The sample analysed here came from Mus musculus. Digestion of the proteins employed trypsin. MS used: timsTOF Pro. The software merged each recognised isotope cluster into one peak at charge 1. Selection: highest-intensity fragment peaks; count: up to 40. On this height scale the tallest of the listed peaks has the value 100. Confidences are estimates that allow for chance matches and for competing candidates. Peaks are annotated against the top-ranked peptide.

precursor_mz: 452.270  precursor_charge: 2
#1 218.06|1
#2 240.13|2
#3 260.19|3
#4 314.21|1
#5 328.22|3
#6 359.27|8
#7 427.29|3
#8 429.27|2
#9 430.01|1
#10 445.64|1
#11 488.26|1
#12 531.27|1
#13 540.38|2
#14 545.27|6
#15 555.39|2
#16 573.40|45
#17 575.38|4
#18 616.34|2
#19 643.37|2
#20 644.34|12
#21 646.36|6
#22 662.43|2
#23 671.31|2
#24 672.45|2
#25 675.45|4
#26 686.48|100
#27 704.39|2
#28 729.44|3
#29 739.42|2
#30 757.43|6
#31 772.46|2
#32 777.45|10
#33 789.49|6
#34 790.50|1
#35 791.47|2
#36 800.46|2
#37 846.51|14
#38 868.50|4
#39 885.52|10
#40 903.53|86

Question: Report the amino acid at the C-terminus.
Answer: That is lysine (K).

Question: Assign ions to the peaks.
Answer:
m/z 359.27: y3
m/z 573.40: y4
m/z 686.48: y5
m/z 846.51: y6
m/z 545.27: b4
m/z 644.34: b5
m/z 757.43: b6
m/z 555.39: y4-H2O
m/z 739.42: b6-H2O
m/z 616.34: a5
m/z 903.53: precursor
m/z 314.21: internal K[+86.0368]V
m/z 328.22: internal IK[+86.0368]
m/z 488.26: internal C[+57.0215]IK[+86.0368]

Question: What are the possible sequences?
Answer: GC[+57.0215]IK[+86.0368]VLK
ID confidence: 0.90

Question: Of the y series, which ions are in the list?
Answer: y3, y4, y5 and y6.

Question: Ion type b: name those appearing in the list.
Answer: b4, b5 and b6.